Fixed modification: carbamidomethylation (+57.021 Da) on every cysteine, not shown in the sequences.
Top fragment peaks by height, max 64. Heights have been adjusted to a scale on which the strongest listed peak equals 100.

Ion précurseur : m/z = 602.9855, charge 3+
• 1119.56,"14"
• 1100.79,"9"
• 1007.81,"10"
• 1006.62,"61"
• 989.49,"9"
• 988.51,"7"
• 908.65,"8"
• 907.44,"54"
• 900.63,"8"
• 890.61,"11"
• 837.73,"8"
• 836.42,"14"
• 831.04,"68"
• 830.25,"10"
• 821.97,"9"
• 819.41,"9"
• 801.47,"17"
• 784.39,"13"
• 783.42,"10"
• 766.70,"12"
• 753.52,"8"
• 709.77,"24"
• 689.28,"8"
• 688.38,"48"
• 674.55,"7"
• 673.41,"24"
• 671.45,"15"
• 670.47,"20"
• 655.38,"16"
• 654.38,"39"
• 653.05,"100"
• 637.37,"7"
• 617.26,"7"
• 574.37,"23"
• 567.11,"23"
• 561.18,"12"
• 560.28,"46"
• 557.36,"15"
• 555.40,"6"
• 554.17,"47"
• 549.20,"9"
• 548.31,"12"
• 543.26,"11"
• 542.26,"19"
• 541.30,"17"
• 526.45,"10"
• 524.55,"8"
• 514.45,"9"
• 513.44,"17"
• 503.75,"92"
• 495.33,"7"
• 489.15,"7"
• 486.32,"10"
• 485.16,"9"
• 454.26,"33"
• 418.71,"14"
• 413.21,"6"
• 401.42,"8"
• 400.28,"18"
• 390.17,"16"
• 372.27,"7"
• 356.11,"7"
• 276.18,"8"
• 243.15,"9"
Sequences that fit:
1) MNQSVIYAVLNALNKE | 99%
Modifications: none
Elemental formula: C79H131N21O25S
Theoretical neutral mass: 1805.9346 Da
Precursor error: +0.1 ppm
Cleavages seen: 9 of 15
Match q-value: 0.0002
Protein: Dynein light chain Tctex-type (dlc1, Q9UTS6)
Organism: Schizosaccharomyces pombe
Neutral mass: 1805.935 Da
Residues whose order the peaks leave open: M1-I6, K15-E16
Assignments:
m/z 276.18: y2+
m/z 356.11: b3-H2O+
m/z 372.27: y3-H2O+
m/z 390.17: y3+
m/z 454.26: b8++
m/z 486.32: y9++ or y4-NH3+
m/z 503.75: b9++
m/z 542.26: b5-H2O+
m/z 557.36: y5-NH3+
m/z 560.28: b5+ or b10++
m/z 574.37: y5+
m/z 617.26: b11++
m/z 653.05: b12++
m/z 673.41: b6+
m/z 674.55: b6+ isotope
m/z 688.38: y6+
m/z 689.28: y6+ isotope
m/z 766.70: b14++
m/z 783.42: y7-H2O+
m/z 801.47: y7+
m/z 819.41: b7-NH3+
m/z 836.42: b7+
m/z 900.63: y8+
m/z 907.44: b8+
m/z 988.51: b9-H2O+
m/z 1006.62: b9+
m/z 1007.81: b9+ isotope
m/z 1119.56: b10+

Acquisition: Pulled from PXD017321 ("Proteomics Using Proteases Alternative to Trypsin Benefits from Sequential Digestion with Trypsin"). Derived from Schizosaccharomyces pombe OY26. Sample conditions: strain: oy26; material: whole cell lysate; extract: in-gel digest with GluC. Proteins were proteolysed with Glu-C. Acquired on LTQ Orbitrap Elite with CID. Fragments were measured at unit resolution, so match them within 0.5 m/z.